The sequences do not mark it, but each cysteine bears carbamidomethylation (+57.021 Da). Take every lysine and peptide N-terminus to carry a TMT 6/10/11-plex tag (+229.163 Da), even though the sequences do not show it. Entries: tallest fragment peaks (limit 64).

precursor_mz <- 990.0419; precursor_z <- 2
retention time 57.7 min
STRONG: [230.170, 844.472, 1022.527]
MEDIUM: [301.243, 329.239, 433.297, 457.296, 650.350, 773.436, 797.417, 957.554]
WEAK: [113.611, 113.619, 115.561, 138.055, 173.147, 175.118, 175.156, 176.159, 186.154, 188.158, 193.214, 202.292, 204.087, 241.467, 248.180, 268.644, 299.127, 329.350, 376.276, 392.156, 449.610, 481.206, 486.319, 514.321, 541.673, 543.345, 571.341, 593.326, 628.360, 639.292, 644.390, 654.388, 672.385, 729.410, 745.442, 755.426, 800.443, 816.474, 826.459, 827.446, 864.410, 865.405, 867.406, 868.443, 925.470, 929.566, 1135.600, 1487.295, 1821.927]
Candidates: {"VQGGTTAIPGAFGCGK": "99%"}
Mods: only the fixed ones
Theoretical neutral mass: 1978.0712 Da
Explained intensity: 83%
Bonds covered: 15 of 15
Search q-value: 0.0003
Fragment matches:
| m/z | ion |
|---|---|
| 230.170 | whole tag |
| 301.243 | a(1) |
| 329.239 | b(1) |
| 376.276 | y(1) |
| 433.297 | y(2) |
| 457.296 | b(2) |
| 486.319 | a(3) |
| 514.321 | b(3) |
| 543.345 | a(4) |
| 571.341 | b(4) |
| 593.326 | y(3) |
| 644.390 | a(5) |
| 650.350 | y(4) |
| 672.385 | b(5) |
| 745.442 | a(6) |
| 755.426 | b(6)-H2O |
| 773.436 | b(6) |
| 797.417 | y(5) |
| 816.474 | a(7) |
| 826.459 | b(7)-H2O |
| 827.446 | b(7)-NH3 |
| 844.472 | b(7) |
| 868.443 | y(6) |
| 925.470 | y(7) |
| 929.566 | a(8) |
| 957.554 | b(8) |
| 1022.527 | y(8) |
| 1135.600 | y(9) |

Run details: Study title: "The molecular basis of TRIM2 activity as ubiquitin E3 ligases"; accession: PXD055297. The study's record names Homo sapiens and Mus musculus. The sample: method: TMT isobaric labelling, high pH reversed-phase fractionation, nanoLC-MS/MS DDA; fraction: fraction 3. Proteins were proteolysed with trypsin. The spectra were recorded with HCD fragmentation.